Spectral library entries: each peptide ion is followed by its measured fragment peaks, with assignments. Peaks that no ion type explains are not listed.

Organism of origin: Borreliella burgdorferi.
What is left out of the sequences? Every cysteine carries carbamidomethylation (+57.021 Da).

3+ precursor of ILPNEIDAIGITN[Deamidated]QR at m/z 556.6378
175.119:1700 [y1]
199.181:2497 [a2]
227.176:912 [b2]
303.178:10000 [y2]
341.147:2423 [int PNE]
387.188:619 [int GITN[Deamidated]]
418.205:1566 [y3]
454.231:1763 [int LPNE]
458.225:759 [int ITN[Deamidated]Q]
519.253:4435 [y4]
567.316:688 [b5]
569.258:2295 [int PNEID]
632.337:704 [y5]
640.295:2227 [int PNEIDA]
689.359:6174 [y6]
802.444:655 [y7]
866.463:1290 [b8]
873.481:685 [y8]
988.506:946 [y9]
Assignment confidence: 0.99